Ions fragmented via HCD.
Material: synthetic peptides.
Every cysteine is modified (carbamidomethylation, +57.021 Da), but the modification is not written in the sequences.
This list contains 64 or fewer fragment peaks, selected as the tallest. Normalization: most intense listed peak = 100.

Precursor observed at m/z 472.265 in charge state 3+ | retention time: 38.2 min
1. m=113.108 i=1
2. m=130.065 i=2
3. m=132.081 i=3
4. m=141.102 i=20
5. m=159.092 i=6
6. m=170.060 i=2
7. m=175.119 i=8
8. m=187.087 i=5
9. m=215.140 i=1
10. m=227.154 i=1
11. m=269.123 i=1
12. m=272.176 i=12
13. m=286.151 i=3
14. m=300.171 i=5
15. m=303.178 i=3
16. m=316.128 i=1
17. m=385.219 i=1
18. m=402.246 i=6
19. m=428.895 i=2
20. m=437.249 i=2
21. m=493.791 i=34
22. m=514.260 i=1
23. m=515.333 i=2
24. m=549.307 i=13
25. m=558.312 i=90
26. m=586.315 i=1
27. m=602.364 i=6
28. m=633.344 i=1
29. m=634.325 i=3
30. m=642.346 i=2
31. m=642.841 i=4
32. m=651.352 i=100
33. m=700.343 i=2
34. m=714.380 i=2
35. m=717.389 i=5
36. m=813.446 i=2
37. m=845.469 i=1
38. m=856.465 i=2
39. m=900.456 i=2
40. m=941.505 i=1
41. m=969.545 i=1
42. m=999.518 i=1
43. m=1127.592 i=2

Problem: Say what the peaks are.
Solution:
175.119: y1
303.178: y2
402.246: y3
515.333: y4
602.364: y5
717.389: y6
437.249: y7 2+
493.791: y8 2+
558.312: y9 2+
651.352: y10 2+
300.171: b2
900.456: b7
286.151: y2-NH3
385.219: y3-NH3
856.465: y7-NH3
969.545: y8-NH3
549.307: y9-H2O 2+
642.346: y10-H2O 2+
642.841: y10-NH3 2+
272.176: a2
316.128: internal WE
514.260: internal ELRD
159.092: imm. W

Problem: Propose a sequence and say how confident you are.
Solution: LWELRDSIVQR
Estimated confidence: almost certain

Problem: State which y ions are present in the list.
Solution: y1, y2, y3, y4, y5, y6, y7, y8, y9 and y10.

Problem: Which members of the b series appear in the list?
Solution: b2 and b7.